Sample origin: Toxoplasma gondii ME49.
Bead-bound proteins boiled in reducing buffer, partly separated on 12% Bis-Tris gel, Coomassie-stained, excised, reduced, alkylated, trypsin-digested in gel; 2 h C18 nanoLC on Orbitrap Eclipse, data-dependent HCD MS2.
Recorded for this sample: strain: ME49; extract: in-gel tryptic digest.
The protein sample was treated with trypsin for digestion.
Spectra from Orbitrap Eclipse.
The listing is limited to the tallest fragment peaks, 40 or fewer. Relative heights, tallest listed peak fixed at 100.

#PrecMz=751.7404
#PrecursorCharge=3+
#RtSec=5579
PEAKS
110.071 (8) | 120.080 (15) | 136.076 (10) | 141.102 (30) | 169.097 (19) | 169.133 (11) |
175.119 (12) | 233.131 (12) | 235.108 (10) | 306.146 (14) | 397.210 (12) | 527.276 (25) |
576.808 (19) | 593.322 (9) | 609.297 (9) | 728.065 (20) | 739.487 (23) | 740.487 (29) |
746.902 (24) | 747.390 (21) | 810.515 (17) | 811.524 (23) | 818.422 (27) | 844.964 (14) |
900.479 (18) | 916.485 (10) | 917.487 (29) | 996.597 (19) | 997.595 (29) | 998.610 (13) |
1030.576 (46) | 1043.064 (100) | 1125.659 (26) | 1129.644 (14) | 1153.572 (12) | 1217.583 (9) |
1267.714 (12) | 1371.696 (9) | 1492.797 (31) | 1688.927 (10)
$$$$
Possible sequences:
1. APPGIEPVPEHVLVAMQAIER - 0.90
Chemical formula: C101H165N27O29S
Calculated mass: 2252.1987 Da
Mass error: +0.3 ppm
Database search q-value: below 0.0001
Fragment ions:
110.071: imm H
141.102: a(2)
169.097: b(2)
175.119: y(1)
397.210: internal PGIE
728.065: y(20)^3
746.902: y(13)^2
747.390: y(6)
818.422: y(7)
844.964: y(15)^2
900.479: y(16)-18^2
917.487: y(8)
1030.576: y(9)
1043.064: y(19)^2
1129.644: y(10)
1492.797: y(13)
1688.927: y(15)